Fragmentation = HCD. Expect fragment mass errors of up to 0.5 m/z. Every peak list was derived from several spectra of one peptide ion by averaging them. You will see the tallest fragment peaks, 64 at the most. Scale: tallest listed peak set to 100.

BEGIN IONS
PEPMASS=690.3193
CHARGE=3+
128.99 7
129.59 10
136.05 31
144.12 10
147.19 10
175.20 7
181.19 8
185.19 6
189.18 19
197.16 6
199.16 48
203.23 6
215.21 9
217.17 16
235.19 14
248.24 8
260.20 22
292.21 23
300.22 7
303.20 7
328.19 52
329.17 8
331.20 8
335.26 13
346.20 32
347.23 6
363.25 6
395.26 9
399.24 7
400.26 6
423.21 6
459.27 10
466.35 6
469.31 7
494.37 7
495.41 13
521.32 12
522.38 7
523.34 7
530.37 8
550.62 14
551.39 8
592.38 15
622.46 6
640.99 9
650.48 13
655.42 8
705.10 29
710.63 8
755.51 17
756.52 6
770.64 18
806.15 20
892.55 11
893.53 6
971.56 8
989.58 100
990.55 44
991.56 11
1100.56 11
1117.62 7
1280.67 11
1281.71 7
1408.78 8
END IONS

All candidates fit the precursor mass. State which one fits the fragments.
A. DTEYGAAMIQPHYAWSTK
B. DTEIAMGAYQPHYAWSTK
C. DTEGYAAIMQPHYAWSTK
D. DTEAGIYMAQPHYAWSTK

Best fit: B

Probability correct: 99%
Ion assignments: 136.05: imm(Y) | 147.19: y1 | 189.18: a2 | 199.16: b2-H2O | 217.17: b2 | 248.24: y2 | 328.19: b3-H2O | 331.20: b6 2+ | 335.26: y3 | 346.20: b3 | 395.26: b8 2+ | 459.27: b4 | 495.41: y8 2+ | 521.32: y4 | 530.37: b5 | 592.38: y5 | 640.99: y10 2+ | 705.10: y12 2+ | 755.51: y6 | 756.52: y6 isotope | 770.64: y13 2+ | 806.15: y14 2+ | 892.55: y7 | 893.53: y7 isotope | 971.56: y8-H2O | 989.58: y8 | 990.55: y8 isotope | 1100.56: y9-NH3 | 1117.62: y9 | 1280.67: y10 | 1281.71: y10 isotope | 1408.78: y12